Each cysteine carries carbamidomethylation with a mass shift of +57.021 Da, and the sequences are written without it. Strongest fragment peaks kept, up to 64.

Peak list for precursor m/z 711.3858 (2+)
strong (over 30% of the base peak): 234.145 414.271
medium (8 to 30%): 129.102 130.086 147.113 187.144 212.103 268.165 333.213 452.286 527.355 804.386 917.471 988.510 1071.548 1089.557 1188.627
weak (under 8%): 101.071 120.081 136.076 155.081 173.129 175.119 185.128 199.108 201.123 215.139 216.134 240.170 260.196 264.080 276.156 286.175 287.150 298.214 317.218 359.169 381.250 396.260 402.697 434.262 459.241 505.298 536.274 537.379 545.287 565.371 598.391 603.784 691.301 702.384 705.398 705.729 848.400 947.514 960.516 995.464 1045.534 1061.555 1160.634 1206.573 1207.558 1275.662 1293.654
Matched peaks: y_1 +K at 147.11 | y_2 +S at 234.15 | y_3 +V at 333.21 | y_4 +T at 434.26 | y_5 +A at 505.30 | b_5 at 691.30 | b_6 +L at 804.39 | b_6²⁺ at 402.70 | b_7 +L at 917.47 | b_7²⁺ at 459.24 | b_8 +A at 988.51 | b_9 +T at 1089.56 | b_9²⁺ at 545.29 | b_10 +V at 1188.63 | b_11 +S at 1275.66 | y_1-H2O at 129.10 | y_1-NH3 at 130.09 | y_2-H2O at 216.13 | b_2-NH3 at 287.15 | b_9-H2O at 1071.55 | b_9-H2O²⁺ at 536.27 | a_8 at 960.52 | a_10 at 1160.63 | precursor-H2O²⁺ at 702.38 | int LAT-H2O at 268.17 | int LAT at 286.18 | int LLA at 298.21 | Imm-F at 120.08
Likeliest peptide: FREEELLATVSK - 0.99
Modified residues: none
Monoisotopic mass: 1420.7562 Da
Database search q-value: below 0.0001
Protein match: acyl-CoA oxidase (MXAN_6432, Q1CYG7)
Observed mass: 1420.757 Da
Residues whose order the peaks leave open: F1-E5

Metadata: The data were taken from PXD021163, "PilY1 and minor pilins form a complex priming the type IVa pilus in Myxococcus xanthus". The sample was obtained from Myxococcus xanthus DK 1622. Sample details: strain: DK1622 derivative. Enzyme: trypsin. The peptides were measured on Q Exactive.